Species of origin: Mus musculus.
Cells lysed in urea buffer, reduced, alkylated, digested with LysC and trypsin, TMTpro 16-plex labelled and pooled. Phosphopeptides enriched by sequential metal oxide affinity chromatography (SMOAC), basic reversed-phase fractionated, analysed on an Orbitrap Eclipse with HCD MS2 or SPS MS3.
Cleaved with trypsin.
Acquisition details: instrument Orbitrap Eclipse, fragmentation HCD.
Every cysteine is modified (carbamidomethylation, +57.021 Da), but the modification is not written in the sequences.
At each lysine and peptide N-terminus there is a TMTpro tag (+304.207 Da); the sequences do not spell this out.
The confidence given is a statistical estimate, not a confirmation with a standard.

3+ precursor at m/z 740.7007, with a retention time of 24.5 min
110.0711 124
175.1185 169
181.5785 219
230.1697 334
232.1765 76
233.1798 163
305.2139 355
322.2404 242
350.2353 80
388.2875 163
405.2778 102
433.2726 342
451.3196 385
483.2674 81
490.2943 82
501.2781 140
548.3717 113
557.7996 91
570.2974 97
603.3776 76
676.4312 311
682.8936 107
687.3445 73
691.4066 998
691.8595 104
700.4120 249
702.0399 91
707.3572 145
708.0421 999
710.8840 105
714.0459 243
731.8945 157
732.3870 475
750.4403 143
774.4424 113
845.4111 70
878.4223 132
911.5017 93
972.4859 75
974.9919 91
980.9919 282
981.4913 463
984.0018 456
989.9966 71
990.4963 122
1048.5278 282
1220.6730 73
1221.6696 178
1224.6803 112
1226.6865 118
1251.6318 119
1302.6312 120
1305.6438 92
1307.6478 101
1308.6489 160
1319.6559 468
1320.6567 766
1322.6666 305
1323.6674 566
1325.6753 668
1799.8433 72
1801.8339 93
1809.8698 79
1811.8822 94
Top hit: QEQQRAS(+79.97)EEGGGQK (confidence 90%)
Modifications: phosphorylation on S7 | Formula: C75[13C]14H149N24[15N]4O35P | Monoisotopic mass: 2219.0829 Da | Bonds covered: 3 of 13 | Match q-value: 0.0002 | Protein: Golgi membrane protein 1 (Golm1, Q91XA2) | Position in protein: 313-326 | Protein's organism: Mus musculus | Observed mass: 2219.080 Da
Matched peaks:
m/z 708.0421: precursor-H3PO4+++
m/z 451.3196: y1
m/z 305.2139: intact tag
m/z 433.2726: b1
m/z 750.4403: y5
m/z 405.2778: a1
m/z 557.7996: b7-H3PO4++
m/z 845.4111: y13-H3PO4++